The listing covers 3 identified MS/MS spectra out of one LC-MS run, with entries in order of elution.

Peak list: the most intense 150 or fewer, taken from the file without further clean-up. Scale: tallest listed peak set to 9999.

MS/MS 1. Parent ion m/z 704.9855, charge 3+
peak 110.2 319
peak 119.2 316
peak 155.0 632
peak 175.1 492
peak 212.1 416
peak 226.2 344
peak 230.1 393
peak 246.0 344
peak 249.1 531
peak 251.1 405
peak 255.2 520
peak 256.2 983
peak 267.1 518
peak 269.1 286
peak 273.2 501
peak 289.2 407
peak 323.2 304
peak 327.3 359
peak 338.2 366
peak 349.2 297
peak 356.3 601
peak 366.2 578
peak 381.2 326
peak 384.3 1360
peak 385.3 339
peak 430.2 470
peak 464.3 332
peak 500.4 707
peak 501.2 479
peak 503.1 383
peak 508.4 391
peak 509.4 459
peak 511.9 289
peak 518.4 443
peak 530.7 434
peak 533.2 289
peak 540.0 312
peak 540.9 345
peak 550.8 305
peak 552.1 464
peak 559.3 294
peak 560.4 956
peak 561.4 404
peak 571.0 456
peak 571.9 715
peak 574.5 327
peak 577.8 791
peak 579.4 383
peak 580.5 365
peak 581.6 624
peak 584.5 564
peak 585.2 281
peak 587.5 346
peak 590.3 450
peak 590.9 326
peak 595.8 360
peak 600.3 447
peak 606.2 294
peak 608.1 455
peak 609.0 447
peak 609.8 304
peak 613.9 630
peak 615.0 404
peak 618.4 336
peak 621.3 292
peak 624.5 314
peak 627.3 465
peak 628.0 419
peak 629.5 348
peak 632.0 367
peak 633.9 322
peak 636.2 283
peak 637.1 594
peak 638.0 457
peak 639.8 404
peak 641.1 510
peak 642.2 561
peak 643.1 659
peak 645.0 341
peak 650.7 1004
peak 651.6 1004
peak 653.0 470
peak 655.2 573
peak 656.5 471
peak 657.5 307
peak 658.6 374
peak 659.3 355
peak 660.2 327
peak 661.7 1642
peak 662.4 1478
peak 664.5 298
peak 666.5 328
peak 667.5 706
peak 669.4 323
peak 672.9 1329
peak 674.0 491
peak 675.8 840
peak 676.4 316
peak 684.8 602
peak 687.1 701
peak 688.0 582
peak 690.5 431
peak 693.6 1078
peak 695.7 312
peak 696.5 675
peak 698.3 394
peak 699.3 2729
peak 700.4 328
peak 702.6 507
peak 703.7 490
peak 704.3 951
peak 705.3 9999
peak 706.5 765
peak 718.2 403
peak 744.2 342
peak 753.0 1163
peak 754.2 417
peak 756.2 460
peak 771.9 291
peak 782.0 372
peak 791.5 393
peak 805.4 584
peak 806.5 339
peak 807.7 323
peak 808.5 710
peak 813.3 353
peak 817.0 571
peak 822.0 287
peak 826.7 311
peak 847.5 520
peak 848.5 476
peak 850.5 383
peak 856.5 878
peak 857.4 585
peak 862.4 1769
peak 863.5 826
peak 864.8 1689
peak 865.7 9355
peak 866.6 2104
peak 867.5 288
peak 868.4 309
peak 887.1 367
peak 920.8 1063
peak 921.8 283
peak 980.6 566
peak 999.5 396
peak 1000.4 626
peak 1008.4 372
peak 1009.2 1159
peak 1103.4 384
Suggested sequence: PGTQPQTCPTCHGSGQVQMR (fairly confident)
Matched peaks:
ion	m/z
immonium H	110.2
y1+	175.1
b3+	256.2
b4+	384.3
b4+ isotope	385.3
y12++	650.7
y19+++	672.9
p-H2O+++	699.3
y14++	753.0
y7+	805.4
y7+ isotope	806.5
b8+	813.3
y16-H2O++	856.5
y8+	862.4
y8+ isotope	863.5
y16++	865.7

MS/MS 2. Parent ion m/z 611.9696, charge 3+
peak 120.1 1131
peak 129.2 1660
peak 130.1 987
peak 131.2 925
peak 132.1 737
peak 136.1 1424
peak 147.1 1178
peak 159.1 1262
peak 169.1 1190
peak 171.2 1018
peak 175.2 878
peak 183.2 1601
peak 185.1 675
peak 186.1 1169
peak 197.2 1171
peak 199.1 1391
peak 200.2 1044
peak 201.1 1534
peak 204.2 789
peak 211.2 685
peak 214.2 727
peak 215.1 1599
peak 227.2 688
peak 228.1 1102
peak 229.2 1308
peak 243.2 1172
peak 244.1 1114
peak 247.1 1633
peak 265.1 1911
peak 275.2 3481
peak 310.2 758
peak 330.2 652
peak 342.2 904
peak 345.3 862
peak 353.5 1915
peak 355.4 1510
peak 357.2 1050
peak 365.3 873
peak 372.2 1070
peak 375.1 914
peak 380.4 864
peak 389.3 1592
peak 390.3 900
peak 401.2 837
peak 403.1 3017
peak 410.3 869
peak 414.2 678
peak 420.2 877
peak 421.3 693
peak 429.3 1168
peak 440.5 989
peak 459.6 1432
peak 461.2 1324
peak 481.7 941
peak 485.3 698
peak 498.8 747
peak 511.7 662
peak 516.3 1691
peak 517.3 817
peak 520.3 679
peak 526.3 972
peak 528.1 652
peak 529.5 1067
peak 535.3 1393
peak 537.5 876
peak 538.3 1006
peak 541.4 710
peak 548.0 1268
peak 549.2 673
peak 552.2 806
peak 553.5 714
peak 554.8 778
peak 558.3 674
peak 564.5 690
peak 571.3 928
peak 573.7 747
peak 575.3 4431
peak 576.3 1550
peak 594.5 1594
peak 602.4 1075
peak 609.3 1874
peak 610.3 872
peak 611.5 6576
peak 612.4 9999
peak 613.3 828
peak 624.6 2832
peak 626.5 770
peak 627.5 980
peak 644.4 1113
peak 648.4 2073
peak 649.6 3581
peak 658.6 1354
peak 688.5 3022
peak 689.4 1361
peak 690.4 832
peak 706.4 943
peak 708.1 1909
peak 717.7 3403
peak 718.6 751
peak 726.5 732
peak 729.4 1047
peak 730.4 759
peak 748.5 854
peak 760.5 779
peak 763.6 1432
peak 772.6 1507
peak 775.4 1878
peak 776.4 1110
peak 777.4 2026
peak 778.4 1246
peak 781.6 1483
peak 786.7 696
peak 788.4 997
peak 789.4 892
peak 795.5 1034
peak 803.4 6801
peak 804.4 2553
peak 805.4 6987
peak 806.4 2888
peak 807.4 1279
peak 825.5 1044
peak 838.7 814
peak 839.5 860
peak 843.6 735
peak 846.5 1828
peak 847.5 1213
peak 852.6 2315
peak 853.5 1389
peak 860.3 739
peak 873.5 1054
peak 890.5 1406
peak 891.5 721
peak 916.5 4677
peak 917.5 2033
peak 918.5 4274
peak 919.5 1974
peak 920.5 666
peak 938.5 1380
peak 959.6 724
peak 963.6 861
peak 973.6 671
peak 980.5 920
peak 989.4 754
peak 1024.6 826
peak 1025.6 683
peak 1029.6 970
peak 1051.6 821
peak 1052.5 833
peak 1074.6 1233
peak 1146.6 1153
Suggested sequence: ASNQGEPVILDINADAGK plus a sodium ion in place of a proton (+21.982 Da), site not determined (fairly confident)
Matched peaks:
ion	m/z
y1+	147.1
b2+	159.1
y2+	204.2
y3+	275.2
y4-H2O+	372.2
y4+	390.3
b4+	401.2
y5+	461.2
b10++	516.3
y6+	575.3
y6+ isotope	576.3
b6+	609.3
b6+ isotope	610.3
y7+	688.5
y7+ isotope	689.4
b7+	706.4
y14++	717.7
y15++	781.6
b8-NH3+	788.4
y8+	803.4
y8+ isotope	804.4
b8+	805.4
b8+ isotope	806.4
y16++	838.7
y9+	916.5
y9+ isotope	917.5
b9+	918.5
b9+ isotope	919.5
y10+	1029.6
b11+	1146.6

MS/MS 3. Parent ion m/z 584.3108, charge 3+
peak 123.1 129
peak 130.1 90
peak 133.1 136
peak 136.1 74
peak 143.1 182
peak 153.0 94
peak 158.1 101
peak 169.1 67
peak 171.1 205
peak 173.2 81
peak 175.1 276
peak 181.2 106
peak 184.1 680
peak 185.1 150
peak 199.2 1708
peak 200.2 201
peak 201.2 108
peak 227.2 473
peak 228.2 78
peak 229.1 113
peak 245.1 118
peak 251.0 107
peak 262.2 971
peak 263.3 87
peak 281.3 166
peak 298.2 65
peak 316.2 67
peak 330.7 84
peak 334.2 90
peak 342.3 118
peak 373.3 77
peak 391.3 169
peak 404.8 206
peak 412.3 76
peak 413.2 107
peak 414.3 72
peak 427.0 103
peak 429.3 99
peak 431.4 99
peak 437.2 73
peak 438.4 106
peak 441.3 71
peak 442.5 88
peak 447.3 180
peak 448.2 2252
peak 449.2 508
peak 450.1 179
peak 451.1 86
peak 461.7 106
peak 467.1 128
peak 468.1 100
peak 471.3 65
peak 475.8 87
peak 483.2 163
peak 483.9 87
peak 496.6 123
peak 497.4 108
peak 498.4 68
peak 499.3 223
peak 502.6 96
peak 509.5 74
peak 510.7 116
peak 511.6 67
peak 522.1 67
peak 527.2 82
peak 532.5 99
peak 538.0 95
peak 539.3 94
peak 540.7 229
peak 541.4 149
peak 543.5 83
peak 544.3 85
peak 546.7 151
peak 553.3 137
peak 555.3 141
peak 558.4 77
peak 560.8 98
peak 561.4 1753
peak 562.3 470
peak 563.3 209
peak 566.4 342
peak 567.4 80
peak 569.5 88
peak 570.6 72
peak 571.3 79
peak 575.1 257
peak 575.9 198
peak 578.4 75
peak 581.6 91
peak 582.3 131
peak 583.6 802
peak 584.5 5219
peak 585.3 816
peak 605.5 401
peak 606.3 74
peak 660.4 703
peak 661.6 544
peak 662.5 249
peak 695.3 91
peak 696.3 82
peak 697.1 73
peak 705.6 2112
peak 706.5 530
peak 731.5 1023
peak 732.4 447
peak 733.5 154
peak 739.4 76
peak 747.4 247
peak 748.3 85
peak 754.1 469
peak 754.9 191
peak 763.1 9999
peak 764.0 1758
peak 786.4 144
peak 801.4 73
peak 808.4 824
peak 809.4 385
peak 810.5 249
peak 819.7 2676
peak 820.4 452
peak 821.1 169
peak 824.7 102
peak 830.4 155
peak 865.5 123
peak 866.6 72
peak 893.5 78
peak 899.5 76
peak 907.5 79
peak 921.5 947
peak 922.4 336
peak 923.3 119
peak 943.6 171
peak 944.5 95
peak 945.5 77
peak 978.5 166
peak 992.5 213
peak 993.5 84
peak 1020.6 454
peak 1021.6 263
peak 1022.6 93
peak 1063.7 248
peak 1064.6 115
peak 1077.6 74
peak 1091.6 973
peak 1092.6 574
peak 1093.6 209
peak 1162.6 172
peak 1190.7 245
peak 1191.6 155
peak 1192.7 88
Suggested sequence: LLDSLEDIVAVLGESR plus a sodium ion in place of a proton (+21.982 Da), site not determined (fairly confident)
Matched peaks:
ion	m/z
y1+	175.1
a2+	199.2
b2+	227.2
y2+	262.2
y4+	448.2
y4+ isotope	449.2
y5+	561.4
y5+ isotope	562.3
y11++	605.5
y6+	660.4
y13++	705.6
y7+	731.5
y7+ isotope	732.4
y14++	763.1
b7+	808.4
b7+ isotope	809.4
y15++	819.7
b8+	921.5
b8+ isotope	922.4
b9+	1020.6
b9+ isotope	1021.6
b10+	1091.6
b10+ isotope	1092.6
b11+	1190.7
b11+ isotope	1191.6

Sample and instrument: The digest was prepared with trypsin. Setup: Orbitrap Fusion, HCD. Fragments were measured at unit resolution, so match them within 0.5 m/z.